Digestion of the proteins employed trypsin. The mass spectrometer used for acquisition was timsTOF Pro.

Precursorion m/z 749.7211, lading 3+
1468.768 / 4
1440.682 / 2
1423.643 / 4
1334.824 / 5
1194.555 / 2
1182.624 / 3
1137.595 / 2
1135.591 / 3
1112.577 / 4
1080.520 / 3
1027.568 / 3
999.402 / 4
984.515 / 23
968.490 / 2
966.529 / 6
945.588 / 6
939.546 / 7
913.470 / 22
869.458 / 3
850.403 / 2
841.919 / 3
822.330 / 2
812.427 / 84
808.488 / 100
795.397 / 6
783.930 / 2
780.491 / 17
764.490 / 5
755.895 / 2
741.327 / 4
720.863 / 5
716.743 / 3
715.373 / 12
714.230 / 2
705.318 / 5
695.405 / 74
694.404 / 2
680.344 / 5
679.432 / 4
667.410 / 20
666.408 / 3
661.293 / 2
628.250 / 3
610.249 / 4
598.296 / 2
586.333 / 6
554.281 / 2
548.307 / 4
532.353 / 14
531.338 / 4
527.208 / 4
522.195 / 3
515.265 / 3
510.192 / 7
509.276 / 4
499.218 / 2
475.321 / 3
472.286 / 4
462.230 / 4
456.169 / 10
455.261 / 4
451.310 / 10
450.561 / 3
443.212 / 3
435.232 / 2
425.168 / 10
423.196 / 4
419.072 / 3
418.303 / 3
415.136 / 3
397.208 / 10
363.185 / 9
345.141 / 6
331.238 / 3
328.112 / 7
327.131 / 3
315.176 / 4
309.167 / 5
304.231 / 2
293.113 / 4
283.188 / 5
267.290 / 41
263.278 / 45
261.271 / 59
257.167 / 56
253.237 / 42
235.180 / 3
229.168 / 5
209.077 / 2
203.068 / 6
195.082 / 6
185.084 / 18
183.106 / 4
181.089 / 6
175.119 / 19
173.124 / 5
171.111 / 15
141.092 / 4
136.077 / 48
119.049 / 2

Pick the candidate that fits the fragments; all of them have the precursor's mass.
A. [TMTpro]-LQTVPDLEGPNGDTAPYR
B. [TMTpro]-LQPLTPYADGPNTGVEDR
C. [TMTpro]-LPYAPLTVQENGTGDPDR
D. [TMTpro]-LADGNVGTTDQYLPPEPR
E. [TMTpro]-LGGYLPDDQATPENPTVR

Option E, [TMTpro]-LGGYLPDDQATPENPTVR.

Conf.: 99%
Annotated peaks:
y1: 175.119
y4: 472.286
y5: 586.333
y6: 715.373
y7: 812.427
y8: 913.470
y9: 984.515
y10: 1112.577
b1: 418.303
b2: 475.321
b4: 695.405
b5: 808.488
b8: 1135.591
y4-NH3: 455.261
y7-NH3: 795.397
a4: 667.410
a5: 780.491
int PDD: 328.112
int PDDQ: 456.169
int PDDQA: 527.208
imm(Y): 136.077